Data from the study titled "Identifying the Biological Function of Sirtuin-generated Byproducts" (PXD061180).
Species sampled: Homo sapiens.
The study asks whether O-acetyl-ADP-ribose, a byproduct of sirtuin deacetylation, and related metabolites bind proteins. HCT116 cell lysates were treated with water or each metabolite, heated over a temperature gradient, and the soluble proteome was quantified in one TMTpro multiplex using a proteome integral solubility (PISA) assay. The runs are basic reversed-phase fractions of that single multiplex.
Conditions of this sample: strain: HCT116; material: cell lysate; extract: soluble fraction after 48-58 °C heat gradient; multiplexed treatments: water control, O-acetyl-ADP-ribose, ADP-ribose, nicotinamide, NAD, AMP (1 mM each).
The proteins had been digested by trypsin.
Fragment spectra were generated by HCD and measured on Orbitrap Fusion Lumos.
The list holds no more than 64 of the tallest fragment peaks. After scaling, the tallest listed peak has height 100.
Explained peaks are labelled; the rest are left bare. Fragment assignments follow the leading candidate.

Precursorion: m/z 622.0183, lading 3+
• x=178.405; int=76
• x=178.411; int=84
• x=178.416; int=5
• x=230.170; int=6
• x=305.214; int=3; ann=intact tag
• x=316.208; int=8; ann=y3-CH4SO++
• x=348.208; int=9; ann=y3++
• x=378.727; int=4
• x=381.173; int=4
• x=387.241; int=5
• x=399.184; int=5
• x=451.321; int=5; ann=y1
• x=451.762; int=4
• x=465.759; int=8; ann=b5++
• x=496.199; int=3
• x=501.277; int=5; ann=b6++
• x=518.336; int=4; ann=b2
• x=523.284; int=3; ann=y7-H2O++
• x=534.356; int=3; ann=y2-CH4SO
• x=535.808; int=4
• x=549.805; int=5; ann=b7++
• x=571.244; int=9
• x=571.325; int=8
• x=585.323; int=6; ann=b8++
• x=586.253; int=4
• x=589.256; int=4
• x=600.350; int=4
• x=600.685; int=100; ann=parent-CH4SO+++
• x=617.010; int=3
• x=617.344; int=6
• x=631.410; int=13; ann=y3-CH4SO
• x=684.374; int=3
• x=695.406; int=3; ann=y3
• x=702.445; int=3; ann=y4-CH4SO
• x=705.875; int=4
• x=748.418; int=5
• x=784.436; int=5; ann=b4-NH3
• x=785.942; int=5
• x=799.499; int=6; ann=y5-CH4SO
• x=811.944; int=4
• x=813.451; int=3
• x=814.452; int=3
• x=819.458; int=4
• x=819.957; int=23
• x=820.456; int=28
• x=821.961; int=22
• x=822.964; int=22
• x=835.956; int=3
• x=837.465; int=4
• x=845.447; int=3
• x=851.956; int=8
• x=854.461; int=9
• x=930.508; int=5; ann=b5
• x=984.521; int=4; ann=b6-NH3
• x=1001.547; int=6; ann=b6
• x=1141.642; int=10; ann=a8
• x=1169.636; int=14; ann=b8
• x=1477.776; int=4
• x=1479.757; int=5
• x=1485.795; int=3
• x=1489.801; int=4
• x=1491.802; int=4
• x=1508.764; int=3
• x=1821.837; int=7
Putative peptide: (tmtpro)-GRPWEAPAPM(ox)K(tmtpro) (prob. 0.90)
Mods: a TMTpro tag on the N-terminus, oxidation on M10 and a TMTpro tag on K11 | Elemental formula: C72[13C]14H136N18[15N]4O21S | Share of listed intensity explained: 35%